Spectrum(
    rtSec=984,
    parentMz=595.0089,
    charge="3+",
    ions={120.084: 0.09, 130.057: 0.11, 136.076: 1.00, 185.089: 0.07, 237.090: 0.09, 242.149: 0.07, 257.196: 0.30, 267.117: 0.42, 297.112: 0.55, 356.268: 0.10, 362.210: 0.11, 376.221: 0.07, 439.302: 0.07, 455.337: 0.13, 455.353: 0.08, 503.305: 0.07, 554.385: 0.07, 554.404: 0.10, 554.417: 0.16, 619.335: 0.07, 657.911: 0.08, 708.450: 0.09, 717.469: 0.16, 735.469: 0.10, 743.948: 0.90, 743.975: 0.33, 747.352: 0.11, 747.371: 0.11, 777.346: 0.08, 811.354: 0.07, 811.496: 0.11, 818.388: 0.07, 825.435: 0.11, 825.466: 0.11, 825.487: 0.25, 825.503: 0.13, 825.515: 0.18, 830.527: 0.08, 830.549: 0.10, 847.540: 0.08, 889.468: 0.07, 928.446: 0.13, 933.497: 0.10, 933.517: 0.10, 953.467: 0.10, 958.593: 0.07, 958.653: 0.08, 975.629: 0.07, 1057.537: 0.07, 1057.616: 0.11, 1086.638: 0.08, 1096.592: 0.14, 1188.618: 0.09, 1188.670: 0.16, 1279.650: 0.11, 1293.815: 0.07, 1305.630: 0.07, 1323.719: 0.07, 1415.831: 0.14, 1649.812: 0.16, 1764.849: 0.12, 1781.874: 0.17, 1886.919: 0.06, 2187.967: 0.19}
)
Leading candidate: KKVVVYLQKLDTAYD (0.99)
Formula: C83H135N19O24
Calculated mass: 1781.9927 Da
Mass error: +6.8 ppm
Share of listed intensity explained: 45%
Source protein: Dipeptidyl peptidase 1 (CTSC, P53634)
Protein positions: 62-76
Organism: Homo sapiens
Observed mass: 1782.005 Da
Residues the ladder does not order: K9-D11
What each peak is:
136.076	immonium Y
743.948	b13^2
297.112	y2
257.196	b2
825.487	b14^2
717.469	b6
1415.831	b12
455.337	b4
362.210	internal VVY
554.404	b5
953.467	y8
830.549	b7
356.268	b3
708.450	b12^2
657.911	b11^2
242.149	internal LQ
376.221	internal VYL
958.593	b8

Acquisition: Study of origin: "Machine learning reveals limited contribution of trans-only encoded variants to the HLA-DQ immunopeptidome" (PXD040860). Sampled organism(s): Homo sapiens. The sample: run type: fraction series; strain: IHW09075; material: HLA-homozygous B lymphoblastoid cells; medium: RPMI with 15% fetal bovine serum and sodium pyruvate; extract: HLA-DQ-bound peptides (SPVL3 antibody affinity eluate); fraction: RP-HPLC fraction 21. The experiment did not involve protease digestion of the sample. The instrument in this experiment was TripleTOF 5600.